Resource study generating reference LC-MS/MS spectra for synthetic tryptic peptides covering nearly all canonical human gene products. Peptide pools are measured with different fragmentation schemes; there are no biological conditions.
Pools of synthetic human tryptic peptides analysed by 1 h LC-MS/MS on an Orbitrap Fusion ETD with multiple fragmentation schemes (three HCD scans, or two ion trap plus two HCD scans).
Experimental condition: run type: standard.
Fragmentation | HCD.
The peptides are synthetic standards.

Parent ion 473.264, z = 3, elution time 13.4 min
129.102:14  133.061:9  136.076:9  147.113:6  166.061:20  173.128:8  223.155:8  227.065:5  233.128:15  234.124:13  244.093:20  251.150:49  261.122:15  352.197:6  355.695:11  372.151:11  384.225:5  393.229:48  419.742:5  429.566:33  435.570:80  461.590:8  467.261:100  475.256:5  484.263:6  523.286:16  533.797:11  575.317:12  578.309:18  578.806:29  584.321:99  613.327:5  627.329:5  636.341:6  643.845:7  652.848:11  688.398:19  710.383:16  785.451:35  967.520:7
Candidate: IHTVEKPHELSK (high, 99%)
Mods: none | Molecular formula: C63H104N18O19 | Theoretical neutral mass: 1416.7725 Da | Explained intensity: 58% | Bond coverage: 8 of 11 | Order taken from the database: H8-S11
Identified fragments: y1 at 147.113, y5 at 613.327, y6 at 710.383, y6^2 at 355.695, y7^2 at 419.742, y8 at 967.520, y8^2 at 484.263, y9^2 at 533.797, y10^2 at 584.321, y11^2 at 652.848, y11^3 at 435.570, b2 at 251.150, b3 at 352.197, b11^2 at 636.341, y1-H2O at 129.102, y8-H2O^2 at 475.256, y10-H2O^2 at 575.317, y11-H2O^2 at 643.845, b11-H2O^2 at 627.329, a2 at 223.155, precursor-H2O^3 at 467.261